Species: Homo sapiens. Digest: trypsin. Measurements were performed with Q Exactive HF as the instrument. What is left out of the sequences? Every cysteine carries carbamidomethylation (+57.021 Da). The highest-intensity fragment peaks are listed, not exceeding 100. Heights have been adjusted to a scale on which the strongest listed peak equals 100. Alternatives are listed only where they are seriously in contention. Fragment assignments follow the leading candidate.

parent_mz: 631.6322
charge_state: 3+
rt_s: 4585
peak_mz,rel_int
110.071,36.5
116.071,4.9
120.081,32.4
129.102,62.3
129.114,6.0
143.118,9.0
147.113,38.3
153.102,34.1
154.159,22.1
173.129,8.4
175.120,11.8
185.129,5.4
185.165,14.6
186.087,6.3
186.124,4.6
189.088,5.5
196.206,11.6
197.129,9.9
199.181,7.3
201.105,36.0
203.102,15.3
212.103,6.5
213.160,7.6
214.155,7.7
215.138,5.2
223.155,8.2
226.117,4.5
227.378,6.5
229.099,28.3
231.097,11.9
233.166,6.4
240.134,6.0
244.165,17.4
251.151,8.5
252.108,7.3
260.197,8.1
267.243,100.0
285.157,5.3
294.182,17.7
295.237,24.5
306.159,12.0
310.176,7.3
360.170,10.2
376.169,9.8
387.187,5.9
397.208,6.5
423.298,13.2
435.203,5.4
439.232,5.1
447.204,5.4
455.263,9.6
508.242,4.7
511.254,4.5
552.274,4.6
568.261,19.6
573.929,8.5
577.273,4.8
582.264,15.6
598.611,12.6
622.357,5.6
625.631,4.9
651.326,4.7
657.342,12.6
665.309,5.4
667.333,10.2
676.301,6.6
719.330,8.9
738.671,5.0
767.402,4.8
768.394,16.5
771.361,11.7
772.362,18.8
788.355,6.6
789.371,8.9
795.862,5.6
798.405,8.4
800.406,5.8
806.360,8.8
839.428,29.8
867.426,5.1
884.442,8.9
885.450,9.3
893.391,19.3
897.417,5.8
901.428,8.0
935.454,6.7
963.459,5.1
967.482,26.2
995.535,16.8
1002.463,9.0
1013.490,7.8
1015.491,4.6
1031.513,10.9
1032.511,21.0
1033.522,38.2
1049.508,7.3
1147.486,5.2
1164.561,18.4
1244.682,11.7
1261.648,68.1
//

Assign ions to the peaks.
y1 +R (175.120); y2 +M (306.159); y3 +E (435.203); y4 +F (582.264); y5 +H (719.330); y5++ (360.170); y6 +S (806.360); y7 +S (893.391); y7++ (447.204); y11++ (676.301); y15++ (897.417); y15+++ (598.611); b3 +VGQ (285.157); b8 (901.428); y6-H2O (788.355); y13-H2O++ (795.862); a2 (129.102); precursor-H2O+++ (625.631); internal-EKE (387.187); immonium H (110.071); immonium F (120.081); immonium R (129.114)

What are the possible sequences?
- VGQEKEETVSSHFEMR 99%